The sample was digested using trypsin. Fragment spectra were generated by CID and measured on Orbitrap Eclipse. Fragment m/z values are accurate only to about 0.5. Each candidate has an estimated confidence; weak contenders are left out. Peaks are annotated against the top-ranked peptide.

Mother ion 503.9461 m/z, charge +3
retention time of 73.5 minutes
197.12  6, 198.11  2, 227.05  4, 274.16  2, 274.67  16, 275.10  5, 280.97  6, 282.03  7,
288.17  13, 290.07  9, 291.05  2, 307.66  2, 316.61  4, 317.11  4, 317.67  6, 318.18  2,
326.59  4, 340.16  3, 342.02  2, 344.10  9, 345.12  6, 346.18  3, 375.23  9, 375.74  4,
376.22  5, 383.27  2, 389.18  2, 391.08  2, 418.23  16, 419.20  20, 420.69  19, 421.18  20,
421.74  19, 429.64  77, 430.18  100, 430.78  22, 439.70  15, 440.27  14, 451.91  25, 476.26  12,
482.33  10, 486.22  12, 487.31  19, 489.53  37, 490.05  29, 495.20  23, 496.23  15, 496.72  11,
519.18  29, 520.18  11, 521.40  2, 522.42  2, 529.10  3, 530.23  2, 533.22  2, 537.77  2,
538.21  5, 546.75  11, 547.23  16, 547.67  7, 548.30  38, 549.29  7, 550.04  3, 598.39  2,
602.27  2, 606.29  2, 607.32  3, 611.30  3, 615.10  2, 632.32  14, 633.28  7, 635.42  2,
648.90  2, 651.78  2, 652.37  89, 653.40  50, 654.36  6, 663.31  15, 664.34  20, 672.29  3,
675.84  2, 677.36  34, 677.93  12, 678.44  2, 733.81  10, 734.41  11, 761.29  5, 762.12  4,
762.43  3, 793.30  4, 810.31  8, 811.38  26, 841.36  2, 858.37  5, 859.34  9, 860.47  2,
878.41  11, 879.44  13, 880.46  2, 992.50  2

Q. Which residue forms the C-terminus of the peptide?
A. Arginine (R)

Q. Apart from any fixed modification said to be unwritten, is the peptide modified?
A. Yes: a TMTpro tag on the N-terminus.

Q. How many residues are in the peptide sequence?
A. The peptide is 10 residues long.

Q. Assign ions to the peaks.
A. 290.07 y2+ +DR, 418.23 y3+ +Q, 519.18 y4+ +T, 632.32 y5+ +L, 316.61 y5++, 761.29 y6+ +E, 858.37 y7+ +P, 430.18 y7++, 652.37 b3+ +[TMTpro]-VTF, 878.41 b5+ +PE, 439.70 b5++, 496.72 b6++ +L, 547.23 b7++ +T, 487.31 b2-H2O+ or b6-H2O++, 520.18 y4+ iso1, 633.28 y5+ iso1, 653.40 b3+ iso1

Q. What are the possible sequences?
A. [TMTpro]-VTFPELTQDR (99%)

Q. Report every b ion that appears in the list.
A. b3, b5, b6 and b7.

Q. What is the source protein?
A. Ribosome-recycling factor (frr, A0A291QH91), residues 100 to 109.